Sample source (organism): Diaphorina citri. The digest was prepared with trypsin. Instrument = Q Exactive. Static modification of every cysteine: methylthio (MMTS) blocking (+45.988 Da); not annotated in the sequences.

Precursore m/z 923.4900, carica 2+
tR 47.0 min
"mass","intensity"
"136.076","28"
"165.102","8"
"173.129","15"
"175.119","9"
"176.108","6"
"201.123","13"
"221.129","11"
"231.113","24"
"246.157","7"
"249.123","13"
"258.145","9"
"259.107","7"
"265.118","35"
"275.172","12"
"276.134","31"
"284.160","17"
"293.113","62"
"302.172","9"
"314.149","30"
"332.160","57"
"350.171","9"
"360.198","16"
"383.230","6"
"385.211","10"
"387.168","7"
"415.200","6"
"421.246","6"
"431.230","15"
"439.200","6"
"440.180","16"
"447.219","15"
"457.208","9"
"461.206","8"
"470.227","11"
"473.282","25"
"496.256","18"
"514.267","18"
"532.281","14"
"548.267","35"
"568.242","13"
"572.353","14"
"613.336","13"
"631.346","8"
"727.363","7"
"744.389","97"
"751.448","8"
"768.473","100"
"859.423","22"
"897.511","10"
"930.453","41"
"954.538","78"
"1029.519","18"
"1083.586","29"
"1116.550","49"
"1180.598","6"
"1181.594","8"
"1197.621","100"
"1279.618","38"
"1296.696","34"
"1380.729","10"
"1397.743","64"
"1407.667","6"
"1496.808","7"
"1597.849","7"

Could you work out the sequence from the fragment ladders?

In neutral form, the 2+ precursor at m/z 923.4900 has a mass of 1844.965 Da.

y series, C-terminal residue first, counted from water plus a proton (19.018):
y1 175.119: +156.101 = R
y2 246.157: +71.038 = A
y3 360.198: +114.041 = N
y4 473.282: +113.084 = L/I
y5 572.353: +99.071 = V
y7 768.473: +196.120 = maybe P + V; order not shown
y8 897.511: +129.038 = E
y9 954.538: +57.027 = G
y10 1083.586: +129.048 = E
y11 1197.621: +114.035 = N
y12 1296.696: +99.075 = V
y13 1397.743: +101.047 = T
y14 1496.808: +99.065 = V
y15 1597.849: +101.041 = T
Remaining mass between the last y ion and MH+: 248.12 = maybe F + T; order not shown

b series, N-terminal end first, starting from the mass of a proton (1.007):
b2 249.123: +248.116 = maybe F + T; order not shown
b3 350.171: +101.048 = T

From these steps alone: (248.116 Da)TVTVNEGE(196.120 Da)VLNAR. L is written for L/I.

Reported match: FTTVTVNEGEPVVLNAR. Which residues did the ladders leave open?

248.116 Da is FT, whose residues add up to 248.116.
196.120 Da is PV, whose residues add up to 196.121.
Peptide mass: 1844.963 Da (calculated).

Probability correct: 0.99
Interpreted peaks: internal TV-28 173.13 | y1 175.12 | internal TV 201.12 | a2 221.13 | b2-18 231.11 | y2 246.16 | b2 249.12 | internal TTV-18 284.16 | internal TTV 302.17 | b3-18 332.16 | b3 350.17 | y3 360.20 | b4-18 431.23 | y4 473.28 | b5-18 532.28 | y5 572.35 | b6-18 631.35 | y7-17 751.45 | y7 768.47 | y8 897.51 | y9 954.54 | y10 1083.59 | y11-17 1180.60 | y11-17 isotope 1181.59 | y11 1197.62 | y12 1296.70 | y13-17 1380.73 | y13 1397.74 | y14 1496.81 | y15 1597.85
Likely also present: YEFQYSVADPVTGDQK, 2+, precursor 923.93. Ions: y2 275.17 | b2 293.11 | b3 440.18 | y4 447.22 | y5 548.27 | b4 568.24 | y7 744.39 | y9 930.45 | y10 1029.52 | y11 1116.55 | y12 1279.62 | y13 1407.67